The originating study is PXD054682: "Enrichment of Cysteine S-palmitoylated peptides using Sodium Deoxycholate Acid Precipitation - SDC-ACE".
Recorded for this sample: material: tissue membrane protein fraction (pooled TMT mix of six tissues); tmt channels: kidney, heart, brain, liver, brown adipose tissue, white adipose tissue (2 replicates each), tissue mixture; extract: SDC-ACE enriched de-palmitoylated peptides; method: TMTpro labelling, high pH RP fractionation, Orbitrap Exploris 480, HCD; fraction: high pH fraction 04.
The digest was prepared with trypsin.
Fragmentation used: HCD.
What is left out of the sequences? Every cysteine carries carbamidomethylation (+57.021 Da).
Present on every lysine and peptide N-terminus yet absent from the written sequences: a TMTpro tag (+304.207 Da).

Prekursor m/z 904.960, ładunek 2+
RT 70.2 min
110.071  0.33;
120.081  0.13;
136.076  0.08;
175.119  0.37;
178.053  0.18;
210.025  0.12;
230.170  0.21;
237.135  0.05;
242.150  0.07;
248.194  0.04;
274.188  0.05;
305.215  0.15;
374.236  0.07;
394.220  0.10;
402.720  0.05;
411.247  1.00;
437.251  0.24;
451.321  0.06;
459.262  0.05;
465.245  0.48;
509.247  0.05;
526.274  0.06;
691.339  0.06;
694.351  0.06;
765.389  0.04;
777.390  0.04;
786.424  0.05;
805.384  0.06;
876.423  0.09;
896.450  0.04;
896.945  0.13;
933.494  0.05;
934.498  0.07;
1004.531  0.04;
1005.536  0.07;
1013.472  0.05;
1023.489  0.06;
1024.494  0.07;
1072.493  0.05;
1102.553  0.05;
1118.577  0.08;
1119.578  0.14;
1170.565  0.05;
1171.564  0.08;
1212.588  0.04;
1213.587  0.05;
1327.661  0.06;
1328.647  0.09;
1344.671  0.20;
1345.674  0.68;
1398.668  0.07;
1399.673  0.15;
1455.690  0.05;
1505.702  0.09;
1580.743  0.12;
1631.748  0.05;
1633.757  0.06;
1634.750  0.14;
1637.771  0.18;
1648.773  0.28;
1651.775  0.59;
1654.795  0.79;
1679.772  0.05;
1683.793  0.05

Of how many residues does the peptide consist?
It contains 12 residues.

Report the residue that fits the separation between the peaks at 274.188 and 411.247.
With a residue mass of 137.059, histidine (H) matches the gap of 137.059.

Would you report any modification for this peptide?
No, there is none to report.

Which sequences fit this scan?
CPENAFFLDHVR
Estimated probability: 99%
Runners-up: none

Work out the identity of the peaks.
y(3)+ 411.247
b(1)+ 465.245
y(1)+ 175.119
H immonium 110.071
a(1)+ 437.251
y(11)+ 1344.671
intact tag 305.215
F immonium 120.081
y(3)-NH3+ 394.220
b(5)+ 876.423
y(9)+ 1118.577
b(6)+ isotope 1024.494
b(9)+ 1398.668
b(3)+ 691.339
b(6)+ 1023.489
y(4)+ 526.274
b(4)+ 805.384
int. HV 237.135
y(7)+ 933.494
y(6)+ 786.424
y(2)+ 274.188
y(4)-NH3+ 509.247
b(7)+ 1170.565
a(4)+ 777.390
prec-NH3++ 896.450
y(8)+ 1004.531

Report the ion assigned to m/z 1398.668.
The peak at m/z 1398.668 is the ion b(9)+, which here means the first 9 residues (CPENAFFLD), charge 1+.

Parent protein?
Unconventional myosin-Ic (Myo1c, Q9WTI7, Mus musculus), residues 802 to 813.

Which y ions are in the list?
y1, y2, y3, y4, y6, y7, y8, y9 and y11.

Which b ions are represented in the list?
b1, b3, b4, b5, b6, b7 and b9.